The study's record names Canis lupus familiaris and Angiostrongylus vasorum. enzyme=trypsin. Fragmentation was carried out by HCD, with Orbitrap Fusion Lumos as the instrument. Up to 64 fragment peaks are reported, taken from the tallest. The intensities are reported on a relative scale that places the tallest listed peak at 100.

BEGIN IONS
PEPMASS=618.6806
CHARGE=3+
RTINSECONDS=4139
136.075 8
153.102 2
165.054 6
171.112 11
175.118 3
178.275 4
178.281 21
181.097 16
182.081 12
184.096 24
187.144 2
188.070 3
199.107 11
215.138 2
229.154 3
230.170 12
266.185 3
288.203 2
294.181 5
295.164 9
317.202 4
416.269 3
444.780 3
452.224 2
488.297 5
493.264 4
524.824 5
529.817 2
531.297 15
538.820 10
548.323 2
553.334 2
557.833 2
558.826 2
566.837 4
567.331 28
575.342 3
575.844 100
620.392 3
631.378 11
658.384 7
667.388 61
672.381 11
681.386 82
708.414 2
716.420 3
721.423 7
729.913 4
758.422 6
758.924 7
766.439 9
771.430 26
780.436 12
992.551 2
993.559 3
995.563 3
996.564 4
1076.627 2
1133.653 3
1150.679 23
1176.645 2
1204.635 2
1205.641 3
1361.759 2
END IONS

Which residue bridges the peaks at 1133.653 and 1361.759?
The residue matching the gap of 228.106 is lysine (K) with succinylation, residue mass 228.111.

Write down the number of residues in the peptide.
Number of residues: 12.

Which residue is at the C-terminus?
That is tyrosine (Y).

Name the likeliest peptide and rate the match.
[+229.1629]-SVDK[+229.1629]STGK[+100.0160]PTLY - highly likely, 90%

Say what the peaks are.
136.075 -> immonium Y, 182.081 -> y1, 230.170 -> intact tag, 295.164 -> y2, 317.202 -> b1, 416.269 -> b2, 444.780 -> b4(2+), 488.297 -> b5(2+), 493.264 -> y4, 529.817 -> b6-H2O(2+), 531.297 -> b3, 538.820 -> b6(2+), 567.331 -> b7(2+), 672.381 -> b8-H2O(2+), 681.386 -> b8(2+), 729.913 -> b9(2+), 771.430 -> b10-H2O(2+), 780.436 -> b10(2+), 1076.627 -> b6, 1133.653 -> b7, 1361.759 -> b8

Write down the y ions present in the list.
y1, y2 and y4.

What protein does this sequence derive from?
Ig mu chain C region (P01874, Canis lupus), residues 425 to 436 (other genes whose proteins hold it: 1).

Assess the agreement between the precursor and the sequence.
By calculation the m/z is 618.6802, which means an error of +0.6 ppm.